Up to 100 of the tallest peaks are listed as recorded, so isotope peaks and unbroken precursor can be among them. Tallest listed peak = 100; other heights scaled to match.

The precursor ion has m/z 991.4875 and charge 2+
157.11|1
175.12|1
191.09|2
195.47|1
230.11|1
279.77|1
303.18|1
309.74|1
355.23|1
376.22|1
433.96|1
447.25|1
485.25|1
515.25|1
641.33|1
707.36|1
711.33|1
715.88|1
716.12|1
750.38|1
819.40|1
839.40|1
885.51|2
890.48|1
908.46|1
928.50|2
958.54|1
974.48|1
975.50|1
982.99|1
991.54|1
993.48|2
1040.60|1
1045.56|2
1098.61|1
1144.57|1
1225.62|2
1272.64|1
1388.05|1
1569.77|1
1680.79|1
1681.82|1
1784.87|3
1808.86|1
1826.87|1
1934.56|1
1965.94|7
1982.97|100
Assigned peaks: 175.12 = y(1); 303.18 = y(2); 485.25 = b(4); 711.33 = b(6); 839.40 = b(7); 157.11 = y(1)-H2O; 515.25 = y(11)-NH3^2; 1680.79 = y(17)-NH3; 1808.86 = y(18)-NH3; 982.99 = parent-NH3^2
Matches:
- RQEAPEQPSGAAGASLEQR	60%
Neutral mass: 1980.960 Da

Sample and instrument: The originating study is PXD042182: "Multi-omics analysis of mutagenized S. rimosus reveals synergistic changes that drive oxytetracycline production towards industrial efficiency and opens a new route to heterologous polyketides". Sample: Streptomyces rimosus subsp. rimosus. The peptides come from proteins digested with trypsin. MS/MS acquired on Q Exactive HF. Charge deconvolution was applied to those fragments whose charge was readable.